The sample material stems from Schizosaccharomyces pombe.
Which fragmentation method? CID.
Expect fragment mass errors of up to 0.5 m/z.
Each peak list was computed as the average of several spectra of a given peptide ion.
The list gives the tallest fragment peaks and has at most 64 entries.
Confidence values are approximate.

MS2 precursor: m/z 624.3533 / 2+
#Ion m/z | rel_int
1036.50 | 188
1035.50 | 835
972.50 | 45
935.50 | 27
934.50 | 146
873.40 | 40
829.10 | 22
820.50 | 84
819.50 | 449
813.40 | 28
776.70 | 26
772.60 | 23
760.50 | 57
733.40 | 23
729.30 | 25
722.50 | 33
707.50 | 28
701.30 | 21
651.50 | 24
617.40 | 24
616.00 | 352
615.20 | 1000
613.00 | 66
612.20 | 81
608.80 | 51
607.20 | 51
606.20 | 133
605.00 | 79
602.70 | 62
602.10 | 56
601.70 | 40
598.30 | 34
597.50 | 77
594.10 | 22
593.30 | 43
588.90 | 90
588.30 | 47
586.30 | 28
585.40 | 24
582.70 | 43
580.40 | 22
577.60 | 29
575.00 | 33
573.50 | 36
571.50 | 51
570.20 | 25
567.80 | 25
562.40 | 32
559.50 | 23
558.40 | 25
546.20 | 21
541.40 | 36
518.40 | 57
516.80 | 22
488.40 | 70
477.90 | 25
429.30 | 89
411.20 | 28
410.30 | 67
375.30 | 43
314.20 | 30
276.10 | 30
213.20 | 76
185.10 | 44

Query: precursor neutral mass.
1246.692 Da, from (m/z − 1.00728) × 2.

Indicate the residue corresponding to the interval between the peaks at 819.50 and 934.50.
The difference is 115.00, which corresponds to aspartate (D), residue mass 115.03.

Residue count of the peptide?
Peptide length = 11 residues.

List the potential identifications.
VITDPAYLVTR
Est. probability: 0.99

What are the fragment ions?
213.20 = b2, 314.20 = b3, 375.30 = y3, 410.30 = y7 2+, 429.30 = b4, 488.40 = y4, 597.50 = b6, 615.20 = p-H2O 2+, 651.50 = y5, 722.50 = y6, 760.50 = b7, 819.50 = y7, 820.50 = y7 isotope, 934.50 = y8, 935.50 = y8 isotope, 972.50 = b9, 1035.50 = y9, 1036.50 = y9 isotope